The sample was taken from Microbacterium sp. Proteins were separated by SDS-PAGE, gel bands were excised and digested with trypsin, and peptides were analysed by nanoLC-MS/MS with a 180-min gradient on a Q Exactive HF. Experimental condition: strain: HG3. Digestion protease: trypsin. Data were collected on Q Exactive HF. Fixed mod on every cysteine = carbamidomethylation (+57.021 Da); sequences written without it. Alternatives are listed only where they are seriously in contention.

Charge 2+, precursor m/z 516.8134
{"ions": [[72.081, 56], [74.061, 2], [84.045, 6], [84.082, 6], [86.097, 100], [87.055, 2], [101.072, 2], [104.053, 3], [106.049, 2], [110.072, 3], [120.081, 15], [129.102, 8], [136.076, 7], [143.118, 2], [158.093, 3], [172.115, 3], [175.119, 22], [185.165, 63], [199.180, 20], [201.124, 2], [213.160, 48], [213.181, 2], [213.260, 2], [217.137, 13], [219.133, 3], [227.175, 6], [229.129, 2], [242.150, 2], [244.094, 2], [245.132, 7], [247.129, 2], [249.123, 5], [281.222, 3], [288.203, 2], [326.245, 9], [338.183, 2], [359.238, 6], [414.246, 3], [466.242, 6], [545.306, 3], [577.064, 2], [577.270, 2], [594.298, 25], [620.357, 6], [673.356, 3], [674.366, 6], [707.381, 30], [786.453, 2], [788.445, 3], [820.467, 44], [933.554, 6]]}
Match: VLLIQQYR [near certain]
Error: -0.5 ppm | Neutral mass: 1031.612 Da | Residues the ladder does not order: none
Fragment ions: 175.12 [y_1] | 338.18 [y_2] | 466.24 [y_3] | 594.30 [y_4] | 707.38 [y_5] | 820.47 [y_6] | 933.55 [y_7] | 213.16 [b_2] | 326.25 [b_3] | 158.09 [y_1-NH3] | 577.27 [y_4-NH3] | 185.17 [a_2] | 199.18 [LL-CO internal] | 227.18 [LL internal] | 242.15 [IQ internal] | 72.08 [immonium V] | 84.05 [immonium Q-NH3] | 86.10 [immonium L/I] | 101.07 [immonium Q] | 136.08 [immonium Y]